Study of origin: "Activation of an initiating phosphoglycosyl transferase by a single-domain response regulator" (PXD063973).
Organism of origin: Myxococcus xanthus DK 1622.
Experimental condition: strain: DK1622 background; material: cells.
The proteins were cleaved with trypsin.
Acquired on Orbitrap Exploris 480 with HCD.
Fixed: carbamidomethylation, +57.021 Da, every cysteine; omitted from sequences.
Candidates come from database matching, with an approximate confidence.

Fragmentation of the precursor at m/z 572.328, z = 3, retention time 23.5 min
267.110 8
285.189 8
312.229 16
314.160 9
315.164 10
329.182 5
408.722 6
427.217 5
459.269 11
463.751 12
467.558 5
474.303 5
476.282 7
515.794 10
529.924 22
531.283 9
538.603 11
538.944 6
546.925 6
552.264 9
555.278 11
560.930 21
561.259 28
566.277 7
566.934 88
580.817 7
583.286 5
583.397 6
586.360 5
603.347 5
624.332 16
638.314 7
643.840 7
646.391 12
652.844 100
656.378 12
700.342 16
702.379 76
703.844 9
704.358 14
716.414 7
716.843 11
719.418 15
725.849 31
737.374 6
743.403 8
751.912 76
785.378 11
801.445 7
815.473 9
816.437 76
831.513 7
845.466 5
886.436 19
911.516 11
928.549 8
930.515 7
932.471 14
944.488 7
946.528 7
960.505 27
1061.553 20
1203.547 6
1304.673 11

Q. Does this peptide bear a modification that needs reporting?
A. No modifications to list.

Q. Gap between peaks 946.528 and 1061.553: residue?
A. Gap: 115.025 | Match: aspartate (D) | Residue mass: 115.027

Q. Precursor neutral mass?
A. The value is 1713.962 Da, the product of (m/z − 1.00728) and 3.

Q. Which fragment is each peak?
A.
- 646.391: y6
- 946.528: y9 +DGK
- 1061.553: y10 +D
- 531.283: y10++
- 580.817: y11++ +V
- 624.332: y12++ +S
- 1304.673: y13 +G
- 652.844: y13++
- 702.379: y14++ +V
- 751.912: y15++ +V
- 801.445: y16++ +V
- 312.229: b3 +LVV
- 643.840: y13-H2O++
- 743.403: y15-NH3++

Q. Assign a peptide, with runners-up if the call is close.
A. LVVVGSVDDGKSTLIGR
Chance of being right: 0.99
Next best: none

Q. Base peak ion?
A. Ion: y13++. m/z: 652.844. Corresponds to the last 13 residues (GSVDDGKSTLIGR), charge 2+.

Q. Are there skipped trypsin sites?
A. Cleavage did not occur after K11; the total is 1.

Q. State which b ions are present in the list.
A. b3.

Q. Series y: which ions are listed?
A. y6, y9, y10, y11, y12, y13, y14, y15 and y16.